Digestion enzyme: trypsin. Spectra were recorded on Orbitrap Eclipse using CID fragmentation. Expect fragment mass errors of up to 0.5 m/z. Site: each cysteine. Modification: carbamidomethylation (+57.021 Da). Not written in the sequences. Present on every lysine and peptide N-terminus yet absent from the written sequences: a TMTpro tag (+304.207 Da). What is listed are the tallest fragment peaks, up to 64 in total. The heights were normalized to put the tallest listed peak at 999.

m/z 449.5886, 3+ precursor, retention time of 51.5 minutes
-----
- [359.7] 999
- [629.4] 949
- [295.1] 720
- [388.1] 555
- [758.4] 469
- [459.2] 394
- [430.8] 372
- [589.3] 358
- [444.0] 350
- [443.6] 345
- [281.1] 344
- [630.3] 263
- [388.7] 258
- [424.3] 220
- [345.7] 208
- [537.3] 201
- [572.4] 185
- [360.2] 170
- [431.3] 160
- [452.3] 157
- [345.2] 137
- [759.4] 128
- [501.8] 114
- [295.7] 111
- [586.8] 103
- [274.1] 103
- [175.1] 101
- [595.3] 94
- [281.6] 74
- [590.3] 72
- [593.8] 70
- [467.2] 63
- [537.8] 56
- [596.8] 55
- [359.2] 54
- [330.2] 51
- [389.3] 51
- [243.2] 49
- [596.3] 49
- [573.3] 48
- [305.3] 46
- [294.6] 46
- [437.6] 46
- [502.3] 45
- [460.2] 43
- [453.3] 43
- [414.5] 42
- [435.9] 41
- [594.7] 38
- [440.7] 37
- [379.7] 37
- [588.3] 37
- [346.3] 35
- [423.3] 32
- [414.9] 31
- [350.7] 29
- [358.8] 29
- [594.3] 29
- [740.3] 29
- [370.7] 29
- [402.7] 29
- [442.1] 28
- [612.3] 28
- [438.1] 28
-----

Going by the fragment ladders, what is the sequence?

The precursor m/z of 449.5886 at charge 3+ translates to a neutral mass of 1345.744 Da.

y ions in order from the C-terminus, measured from water plus a proton (19.018):
y1 175.1: +156.1 = R
y2 274.1: +99.0 = V
y3 345.2: +71.1 = A
y4 459.2: +114.0 = N
y5 572.4: +113.2 = L/I
y6 629.4: +57.0 = G
y7 758.4: +129.0 = E
Final y -> MH+: 588.4 = possibly F + H, or H + M(+15.99), or Q + R, after taking off the terminal +304.21

b series, N-terminal end first, starting from the mass of a proton (1.007):
b1 452.3: +451.3 = F with the terminal +304.21
b2 589.3: +137.0 = H

Peptide: FHEGLNAVR | calculated mass: 1345.743 Da. Telling L from I takes more than these masses.

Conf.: secure
Ions assigned: 359.7: b3++ | 629.4: y6+ | 295.1: b2++ | 388.1: b4++ | 758.4: y7+ | 459.2: y4+ | 589.3: b2+ | 443.6: p-H2O+++ | 630.3: y6+ isotope | 424.3: a1+ | 537.3: b7++ | 572.4: y5+ | 452.3: b1+ | 345.2: y3+ | 759.4: y7+ isotope | 501.8: b6++ | 586.8: b8++ | 274.1: y2+ | 175.1: y1+ | 590.3: b2+ isotope | 573.3: y5+ isotope | 460.2: y4+ isotope | 453.3: b1+ isotope